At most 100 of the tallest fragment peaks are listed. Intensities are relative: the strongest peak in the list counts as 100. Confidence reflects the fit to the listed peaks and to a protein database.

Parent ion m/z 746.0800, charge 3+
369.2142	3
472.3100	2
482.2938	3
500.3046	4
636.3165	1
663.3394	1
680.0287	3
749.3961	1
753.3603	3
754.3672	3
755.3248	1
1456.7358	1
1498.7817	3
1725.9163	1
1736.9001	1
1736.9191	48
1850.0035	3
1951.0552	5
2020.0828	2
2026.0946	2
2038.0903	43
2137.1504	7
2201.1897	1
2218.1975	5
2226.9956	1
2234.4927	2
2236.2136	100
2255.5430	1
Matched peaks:
- 1736.9191: y14
- 1850.0035: y15
- 1951.0552: y16
- 2038.0903: y17
- 680.0287: y17^3
- 2137.1504: y18
- 500.3046: b5
- 2020.0828: y17-H2O
- 369.2142: b4-H2O
- 482.2938: b5-H2O
- 472.3100: a5
- 2236.2136: precursor
Peptide: VVSTLPITHQD(-18.01)WLRGKEFK
Assignment confidence: 15%
Other contenders: VVSTLPITHQDWLRGKE(-18.01)FK, probability 10%; VVSTLPIT(-18.01)HQDWLRGKEFK, probability 5%
Observed mass: 2235.218 Da

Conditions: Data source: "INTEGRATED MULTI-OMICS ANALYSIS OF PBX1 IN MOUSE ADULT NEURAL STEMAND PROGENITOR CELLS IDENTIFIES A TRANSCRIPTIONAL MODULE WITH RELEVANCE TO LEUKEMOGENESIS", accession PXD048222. Species sampled: Mus musculus. enzyme=trypsin. Mass spectrometer used: timsTOF Pro 2. Where isotope peaks gave a fragment's charge, it was converted to its singly charged m/z.